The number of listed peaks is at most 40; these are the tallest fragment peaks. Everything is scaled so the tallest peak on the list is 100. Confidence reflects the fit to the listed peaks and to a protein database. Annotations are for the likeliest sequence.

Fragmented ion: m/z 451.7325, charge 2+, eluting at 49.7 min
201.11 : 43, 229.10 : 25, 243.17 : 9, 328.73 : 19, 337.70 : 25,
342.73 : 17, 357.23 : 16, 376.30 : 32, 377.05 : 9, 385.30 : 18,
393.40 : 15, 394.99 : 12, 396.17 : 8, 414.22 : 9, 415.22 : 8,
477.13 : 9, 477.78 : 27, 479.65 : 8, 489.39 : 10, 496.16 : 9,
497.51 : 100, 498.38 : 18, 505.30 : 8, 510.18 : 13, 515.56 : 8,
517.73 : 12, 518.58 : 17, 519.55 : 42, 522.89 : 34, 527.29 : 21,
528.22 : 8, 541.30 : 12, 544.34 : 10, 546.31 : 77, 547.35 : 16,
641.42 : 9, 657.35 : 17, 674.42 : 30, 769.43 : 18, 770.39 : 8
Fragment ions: 376.30: y3, 489.39: y4, 546.31: y5, 674.42: y6, 337.70: y6++, 229.10: b2, 357.23: b3, 414.22: b4, 527.29: b5, 641.42: b6, 769.43: b7, 657.35: y6-NH3, 510.18: b5-NH3, 201.11: a2, 547.35: y5 isotope
Leading candidate: DLQGLNKD 99%
Modifications: none; Formula: C37H63N11O15; Backbone bonds with an ion: 6 of 7; Protein's organism: Schizosaccharomyces pombe; Observed mass: 901.450 Da; Order taken from the database: D1-L2

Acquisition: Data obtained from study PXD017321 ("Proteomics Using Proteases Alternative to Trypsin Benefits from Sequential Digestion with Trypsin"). The specimen is from Schizosaccharomyces pombe OY26. Conditions of this sample: strain: oy26; material: whole cell lysate; extract: in-gel digest with AspN. Digestion was done with Asp-N. Recorded with CID fragmentation (instrument: LTQ Orbitrap Elite). Expect fragment mass errors of up to 0.5 m/z.